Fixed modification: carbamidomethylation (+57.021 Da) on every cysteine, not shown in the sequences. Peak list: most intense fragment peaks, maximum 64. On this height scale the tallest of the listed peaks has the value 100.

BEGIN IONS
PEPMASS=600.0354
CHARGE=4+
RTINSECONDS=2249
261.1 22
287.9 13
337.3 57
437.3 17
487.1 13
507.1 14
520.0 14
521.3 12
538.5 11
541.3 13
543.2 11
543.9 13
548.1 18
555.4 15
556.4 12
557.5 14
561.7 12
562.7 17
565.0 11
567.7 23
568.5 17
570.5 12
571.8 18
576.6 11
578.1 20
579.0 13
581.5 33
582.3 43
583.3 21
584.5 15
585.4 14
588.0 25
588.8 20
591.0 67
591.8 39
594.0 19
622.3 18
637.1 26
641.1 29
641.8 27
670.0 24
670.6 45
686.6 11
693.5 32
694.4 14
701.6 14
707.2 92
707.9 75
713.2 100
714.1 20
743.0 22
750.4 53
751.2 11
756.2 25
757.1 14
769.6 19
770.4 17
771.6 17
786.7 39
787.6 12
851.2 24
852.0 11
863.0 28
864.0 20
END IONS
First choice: MEESGYESVLCVKPDVHVYR
Posterior probability: 99%
Modified residues: only the fixed ones
Molecular formula: C104H161N27O34S2
Precursor mass error: -0.7 ppm
Share of listed intensity explained: 24%
Bond coverage: 8 of 19
Stretches of unproven order: M1-E2, E3-Y6, C11-D15, V16-H17, V18-R20
Marked peaks: b2 = 261.1 | y5^2 = 337.3 | y3 = 437.3 | y10^2 = 637.1 | y11^2 = 693.5 | y18^3 = 713.2 | y12^2 = 743.0 | y13^2 = 786.7 | y14^2 = 851.2 | b15^2 = 863.0

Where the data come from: The peptide ions were fragmented by CID; the mass spectrometer was Orbitrap Fusion ETD. MS2 resolution: low (0.5 m/z tolerance). Sample: chemically synthesised peptides.